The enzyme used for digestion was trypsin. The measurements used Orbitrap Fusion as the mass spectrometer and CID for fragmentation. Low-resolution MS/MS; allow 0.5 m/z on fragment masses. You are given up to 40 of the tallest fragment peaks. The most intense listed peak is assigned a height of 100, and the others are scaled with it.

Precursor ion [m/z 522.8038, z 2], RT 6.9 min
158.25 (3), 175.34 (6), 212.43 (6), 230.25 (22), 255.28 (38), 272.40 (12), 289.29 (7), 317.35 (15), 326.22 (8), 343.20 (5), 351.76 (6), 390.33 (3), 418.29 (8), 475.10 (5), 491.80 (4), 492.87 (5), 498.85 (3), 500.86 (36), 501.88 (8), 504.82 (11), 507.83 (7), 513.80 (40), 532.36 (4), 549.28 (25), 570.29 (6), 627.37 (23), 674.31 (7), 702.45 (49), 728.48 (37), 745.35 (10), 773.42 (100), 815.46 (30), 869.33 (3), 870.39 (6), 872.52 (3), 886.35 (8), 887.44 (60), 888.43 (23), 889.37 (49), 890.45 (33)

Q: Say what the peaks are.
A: 175.34 (y1 +R); 272.40 (y2 +P); 343.20 (y3 +A); 570.29 (y5 +GK(+42.01)); 627.37 (y6 +G); 728.48 (y7 +T); 317.35 (b1 +(+229.16)-S); 418.29 (b2 +T); 532.36 (b4 +GG); 702.45 (b5 +K(+42.01)); 773.42 (b6 +A); 870.39 (b7 +P); 158.25 (y1-NH3); 326.22 (y3-NH3); 289.29 (a1); 390.33 (a2); 513.80 (prec-H2O++)

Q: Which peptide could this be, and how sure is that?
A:
1. (+229.16)-STGGK(+42.01)APR, 99%

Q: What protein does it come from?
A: Histone H3.3 (H3-3A, P84243), residues 11 to 18 (shared; other genes: 5).

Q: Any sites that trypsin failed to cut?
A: Missed sites: 0.